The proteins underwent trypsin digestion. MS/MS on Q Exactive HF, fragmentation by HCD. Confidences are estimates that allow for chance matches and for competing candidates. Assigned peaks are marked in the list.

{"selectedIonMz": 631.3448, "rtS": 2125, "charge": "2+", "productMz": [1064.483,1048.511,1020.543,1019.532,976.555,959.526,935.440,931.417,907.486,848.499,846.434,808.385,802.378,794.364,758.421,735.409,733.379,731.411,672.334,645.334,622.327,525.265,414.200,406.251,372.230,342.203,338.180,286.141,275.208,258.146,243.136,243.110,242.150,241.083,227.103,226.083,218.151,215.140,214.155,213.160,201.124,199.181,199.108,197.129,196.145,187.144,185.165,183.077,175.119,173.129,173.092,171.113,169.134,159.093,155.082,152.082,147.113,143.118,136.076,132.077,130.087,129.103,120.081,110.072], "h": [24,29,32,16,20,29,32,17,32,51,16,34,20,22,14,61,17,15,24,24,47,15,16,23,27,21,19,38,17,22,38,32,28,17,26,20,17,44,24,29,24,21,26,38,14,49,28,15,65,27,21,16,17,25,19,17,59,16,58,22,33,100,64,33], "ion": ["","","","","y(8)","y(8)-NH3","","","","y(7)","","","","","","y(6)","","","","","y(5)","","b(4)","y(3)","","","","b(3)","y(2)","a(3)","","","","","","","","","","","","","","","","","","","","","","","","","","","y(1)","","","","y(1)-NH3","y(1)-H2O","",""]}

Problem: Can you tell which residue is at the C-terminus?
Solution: Residue: lysine (K).

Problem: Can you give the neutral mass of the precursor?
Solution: It comes to 1260.675 Da, via (m/z − 1.00728) × 2.

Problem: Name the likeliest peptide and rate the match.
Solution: DGLQLLTDMKK (99%)

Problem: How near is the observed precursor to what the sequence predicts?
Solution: The mass error is +0.2 ppm, as the calculated m/z is 631.3447.

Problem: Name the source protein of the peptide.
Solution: Pentatricopeptide repeat-containing protein 1, mitochondrial (PTCD1, O75127), residues 570 to 580.